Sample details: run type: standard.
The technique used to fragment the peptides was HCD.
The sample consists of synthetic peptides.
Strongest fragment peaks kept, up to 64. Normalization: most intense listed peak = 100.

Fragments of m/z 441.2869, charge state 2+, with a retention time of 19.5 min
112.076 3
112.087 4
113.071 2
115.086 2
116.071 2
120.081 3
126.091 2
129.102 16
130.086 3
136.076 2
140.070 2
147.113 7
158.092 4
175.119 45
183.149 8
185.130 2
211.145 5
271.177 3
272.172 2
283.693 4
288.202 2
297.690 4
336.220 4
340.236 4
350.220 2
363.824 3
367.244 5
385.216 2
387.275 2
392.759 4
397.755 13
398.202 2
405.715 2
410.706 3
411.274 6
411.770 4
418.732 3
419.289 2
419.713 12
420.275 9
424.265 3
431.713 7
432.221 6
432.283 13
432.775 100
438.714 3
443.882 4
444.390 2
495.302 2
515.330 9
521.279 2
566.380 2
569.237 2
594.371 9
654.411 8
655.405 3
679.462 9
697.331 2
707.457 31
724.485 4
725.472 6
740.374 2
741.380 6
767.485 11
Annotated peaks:
  175.119 y1
  288.202 y2
  387.275 y3
  515.330 y4
  336.220 y5²⁺
  392.759 y6²⁺
  211.145 b2
  367.244 b3
  495.302 b4
  594.371 b5
  297.690 b5²⁺
  707.457 b6
  158.092 y1-NH3
  271.177 y2-NH3
  654.411 y5-NH3
  767.485 y6-NH3
  350.220 b3-NH3
  183.149 a2
  566.380 a5
  679.462 a6
  432.283 p-H2O²⁺
  432.775 p-NH3²⁺
  112.087 Imm-R-NH3
Top hit: PLRQVLR 0.99
Modifications: none
Elemental formula: C39H72N14O9
Calculated mass: 880.5607 Da
Precursor mass error: -1.6 ppm
Intensity explained: 63%
Cleavages seen: 6 of 6
Precursor neutral mass: 880.559 Da